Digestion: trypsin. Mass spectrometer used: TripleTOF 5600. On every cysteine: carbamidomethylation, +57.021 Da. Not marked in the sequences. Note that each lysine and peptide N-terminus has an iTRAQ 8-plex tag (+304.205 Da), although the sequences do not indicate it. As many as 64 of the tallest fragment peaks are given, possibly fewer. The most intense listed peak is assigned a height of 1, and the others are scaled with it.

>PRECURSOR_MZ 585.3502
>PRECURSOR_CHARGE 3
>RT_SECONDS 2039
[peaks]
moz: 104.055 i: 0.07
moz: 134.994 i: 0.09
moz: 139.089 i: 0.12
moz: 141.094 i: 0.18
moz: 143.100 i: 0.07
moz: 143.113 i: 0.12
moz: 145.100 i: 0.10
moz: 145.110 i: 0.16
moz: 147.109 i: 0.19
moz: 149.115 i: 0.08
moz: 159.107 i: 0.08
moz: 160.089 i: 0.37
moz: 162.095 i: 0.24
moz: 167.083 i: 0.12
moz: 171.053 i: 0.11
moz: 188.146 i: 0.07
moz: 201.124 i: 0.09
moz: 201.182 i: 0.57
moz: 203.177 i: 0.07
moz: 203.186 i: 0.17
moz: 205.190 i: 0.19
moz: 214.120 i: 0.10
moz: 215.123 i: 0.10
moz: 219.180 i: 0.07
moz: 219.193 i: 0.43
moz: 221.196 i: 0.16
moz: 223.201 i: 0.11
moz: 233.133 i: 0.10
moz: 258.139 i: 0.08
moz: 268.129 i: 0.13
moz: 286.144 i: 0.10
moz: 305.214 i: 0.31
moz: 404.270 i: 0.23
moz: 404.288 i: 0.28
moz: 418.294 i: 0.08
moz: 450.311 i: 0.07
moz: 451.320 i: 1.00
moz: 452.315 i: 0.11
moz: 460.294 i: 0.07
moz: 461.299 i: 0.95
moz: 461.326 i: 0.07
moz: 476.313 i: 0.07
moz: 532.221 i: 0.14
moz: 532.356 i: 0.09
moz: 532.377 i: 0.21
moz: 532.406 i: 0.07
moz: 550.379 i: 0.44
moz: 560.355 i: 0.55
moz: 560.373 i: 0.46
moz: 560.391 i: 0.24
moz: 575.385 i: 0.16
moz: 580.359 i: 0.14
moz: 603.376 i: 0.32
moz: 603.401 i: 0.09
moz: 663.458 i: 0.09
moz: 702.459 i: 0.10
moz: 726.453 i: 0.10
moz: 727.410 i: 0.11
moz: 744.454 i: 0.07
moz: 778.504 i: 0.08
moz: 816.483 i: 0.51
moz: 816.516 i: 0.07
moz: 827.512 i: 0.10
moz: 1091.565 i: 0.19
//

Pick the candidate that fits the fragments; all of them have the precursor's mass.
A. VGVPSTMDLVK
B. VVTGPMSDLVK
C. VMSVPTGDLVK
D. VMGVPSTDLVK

A: VGVPSTMDLVK.

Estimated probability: 99%
Peak labels:
y1+	451.320
b2+	461.299
b3+	560.373
y2+	550.379
whole tag	305.214
b1+	404.288
a3+	532.377
b8+	1091.565
b5-H2O+	726.453
y3+	663.458
y4+	778.504
b5+	744.454
immonium M	104.055